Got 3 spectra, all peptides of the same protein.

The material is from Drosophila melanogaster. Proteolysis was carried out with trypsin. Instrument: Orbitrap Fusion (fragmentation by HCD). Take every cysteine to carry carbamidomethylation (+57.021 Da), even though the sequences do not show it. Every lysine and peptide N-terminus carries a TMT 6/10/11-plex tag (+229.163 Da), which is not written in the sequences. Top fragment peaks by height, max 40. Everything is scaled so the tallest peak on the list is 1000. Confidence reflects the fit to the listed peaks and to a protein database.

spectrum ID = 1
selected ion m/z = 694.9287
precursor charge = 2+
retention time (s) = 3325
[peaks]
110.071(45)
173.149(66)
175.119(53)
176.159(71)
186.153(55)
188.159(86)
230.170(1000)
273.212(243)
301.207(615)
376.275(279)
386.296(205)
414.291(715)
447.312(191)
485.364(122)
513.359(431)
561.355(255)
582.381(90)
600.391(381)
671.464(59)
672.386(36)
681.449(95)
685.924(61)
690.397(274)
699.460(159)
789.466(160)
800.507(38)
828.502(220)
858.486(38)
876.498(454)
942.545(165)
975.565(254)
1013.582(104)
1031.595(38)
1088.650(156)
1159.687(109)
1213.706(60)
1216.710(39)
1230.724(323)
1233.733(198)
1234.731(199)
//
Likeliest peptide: ALVSVENAK (prob. 99%)
Fragment ions:
230.170: whole tag
273.212: a1+
301.207: b1+
376.275: y1+
386.296: a2+
414.291: b2+
447.312: y2+
485.364: a3+
513.359: b3+
561.355: y3+
582.381: b4-H2O+
600.391: b4+
671.464: a5+
672.386: y4-H2O+
681.449: b5-H2O+
685.924: parent-H2O++
690.397: y4+
699.460: b5+
789.466: y5+
800.507: a6+
828.502: b6+
858.486: y6-H2O+
876.498: y6+
942.545: b7+
975.565: y7+
1013.582: b8+
1088.650: y8+

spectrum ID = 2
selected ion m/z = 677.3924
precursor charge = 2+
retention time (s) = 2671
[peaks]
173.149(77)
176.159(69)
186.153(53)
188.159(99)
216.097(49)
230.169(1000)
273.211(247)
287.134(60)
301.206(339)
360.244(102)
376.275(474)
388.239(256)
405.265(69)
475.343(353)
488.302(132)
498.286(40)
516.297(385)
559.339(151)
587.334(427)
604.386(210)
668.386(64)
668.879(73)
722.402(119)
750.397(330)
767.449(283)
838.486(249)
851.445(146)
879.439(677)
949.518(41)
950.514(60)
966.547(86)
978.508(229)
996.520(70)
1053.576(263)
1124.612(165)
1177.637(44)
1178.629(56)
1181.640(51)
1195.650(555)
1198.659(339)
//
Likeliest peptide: ASQAYEVK (prob. 99%)
Fragment ions:
216.097: int(SQ)
230.169: whole tag
273.211: a1+
287.134: int(SQA)
301.206: b1+
360.244: a2+
376.275: y1+
388.239: b2+
475.343: y2+
488.302: a3+
498.286: b3-H2O+
516.297: b3+
559.339: a4+
587.334: b4+
604.386: y3+
668.386: parent-H2O++
668.879: parent-NH3++
722.402: a5+
750.397: b5+
767.449: y4+
838.486: y5+
851.445: a6+
879.439: b6+
949.518: y6-NH3+
950.514: a7+
966.547: y6+
978.508: b7+
1053.576: y7+

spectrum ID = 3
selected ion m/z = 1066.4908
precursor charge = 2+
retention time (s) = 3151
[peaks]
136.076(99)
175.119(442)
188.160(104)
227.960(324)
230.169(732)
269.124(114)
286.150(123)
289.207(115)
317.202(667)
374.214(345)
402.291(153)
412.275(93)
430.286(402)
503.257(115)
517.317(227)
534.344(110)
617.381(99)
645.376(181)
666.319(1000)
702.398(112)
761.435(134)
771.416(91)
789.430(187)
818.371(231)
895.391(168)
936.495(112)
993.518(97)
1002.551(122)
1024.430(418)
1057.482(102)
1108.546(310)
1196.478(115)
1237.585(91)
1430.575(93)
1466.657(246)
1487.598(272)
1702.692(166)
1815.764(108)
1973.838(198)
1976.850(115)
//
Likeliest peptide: SLSQGSFGDENDYEAQR (prob. 99%)
Fragment ions:
136.076: immonium Y
175.119: y1+
230.169: whole tag
286.150: y2-NH3+
289.207: a1+
317.202: b1+
374.214: y3+
402.291: a2+
412.275: b2-H2O+
430.286: b2+
503.257: y4+
517.317: b3+
617.381: a4+
645.376: b4+
666.319: y5+
702.398: b5+
761.435: a6+
771.416: b6-H2O+
789.430: b6+
895.391: y7+
936.495: b7+
993.518: b8+
1024.430: y8+
1057.482: parent-H2O++
1108.546: b9+
1196.478: y10+
1237.585: b10+
1430.575: y12+
1466.657: b12+
1487.598: y13+
1702.692: y15+
1815.764: y16+

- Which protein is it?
  LD07988p (Dmel\CG8578, Q9VXN3).

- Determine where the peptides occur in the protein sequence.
  ASQAYEVK (145-152), ALVSVENAK (228-236), SLSQGSFGDENDYEAQR (283-299).

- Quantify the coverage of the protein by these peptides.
  34 of the 396 residues, or 9%.